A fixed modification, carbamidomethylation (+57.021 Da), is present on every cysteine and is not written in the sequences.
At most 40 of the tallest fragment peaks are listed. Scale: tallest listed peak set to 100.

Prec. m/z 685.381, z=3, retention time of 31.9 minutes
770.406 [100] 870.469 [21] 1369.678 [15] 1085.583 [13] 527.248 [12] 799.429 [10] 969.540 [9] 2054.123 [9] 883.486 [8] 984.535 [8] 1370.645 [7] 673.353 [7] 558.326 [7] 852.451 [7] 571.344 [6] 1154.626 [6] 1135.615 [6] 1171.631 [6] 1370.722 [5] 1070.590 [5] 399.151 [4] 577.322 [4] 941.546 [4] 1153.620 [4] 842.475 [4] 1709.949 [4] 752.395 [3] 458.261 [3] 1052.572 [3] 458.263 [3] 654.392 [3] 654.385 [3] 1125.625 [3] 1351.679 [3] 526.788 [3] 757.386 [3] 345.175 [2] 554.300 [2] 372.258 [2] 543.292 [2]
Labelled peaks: b3+ = 345.175, y3+ = 372.258, int(PDAD) = 399.151, b4+ = 458.261, b11-H2O++ = 526.788, int(PDADK) = 527.248, y10++ = 543.292, y5+ = 558.326, b5+ = 571.344, b12-H2O++ = 577.322, y6+ = 673.353, y7-H2O+ = 752.395, y7+ = 770.406, b8+ = 799.429, a9+ = 842.475, b9-H2O+ = 852.451, b9+ = 870.469, y8+ = 883.486, a10+ = 941.546, b10+ = 969.540, y9+ = 984.535, b11-H2O+ = 1052.572, b11+ = 1070.590, y10+ = 1085.583, b12-H2O+ = 1153.620, b12+ = 1171.631, y17+ = 1709.949, precursor+ = 2054.123
Putative IDs:
#1 TDKLIGGNAVTTIPDADKPK (confidence 99%)
Formula: C89H152N24O31; Calculated monoisotopic mass: 2053.1055 Da; Explained intensity: 82%; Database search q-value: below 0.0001; Protein match: Teneurin-like YD-shell domain-containing protein (D1632_10710, A0A3M7LBY0); Protein positions: 299-318

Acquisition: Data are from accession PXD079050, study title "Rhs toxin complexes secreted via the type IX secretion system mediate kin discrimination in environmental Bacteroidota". The sample was prepared from Chryseobacterium nematophagum. Experimental condition: material: culture supernatant (secreted proteins); time: overnight culture; extract: TCA precipitation. Proteins were cut into peptides with trypsin. What were the spectra measured on? timsTOF HT.